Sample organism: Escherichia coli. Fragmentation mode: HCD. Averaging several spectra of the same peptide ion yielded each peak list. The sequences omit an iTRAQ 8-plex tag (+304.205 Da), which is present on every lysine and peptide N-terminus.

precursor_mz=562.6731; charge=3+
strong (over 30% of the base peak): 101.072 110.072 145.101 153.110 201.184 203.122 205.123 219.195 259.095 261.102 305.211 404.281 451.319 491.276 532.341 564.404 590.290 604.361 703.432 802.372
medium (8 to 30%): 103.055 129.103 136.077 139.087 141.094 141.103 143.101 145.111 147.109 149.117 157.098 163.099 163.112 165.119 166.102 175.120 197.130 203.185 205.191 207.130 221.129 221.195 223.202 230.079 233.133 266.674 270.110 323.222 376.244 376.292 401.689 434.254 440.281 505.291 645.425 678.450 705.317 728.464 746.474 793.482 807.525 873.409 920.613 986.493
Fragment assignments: 451.319 [y1], 564.404 [y2], 678.450 [y3], 793.482 [y4], 404.281 [b1], 532.341 [b2], 645.425 [b3], 746.474 [b4], 728.464 [b4-H2O], 376.292 [a1], 101.072 [Imm-Q], 305.211 [whole tag]
Proposed peptide: VQLTFN[+0.9840]NLK
Confidence: fairly confident
Not ruled out: VQLTFNN[+0.9840]LK (doubtful)
Formula: C63[13C]14H128N18[15N]2O21
Calculated mass: 1684.9973 Da
Cleavages seen: 8 of 8
Protein's organism: Escherichia coli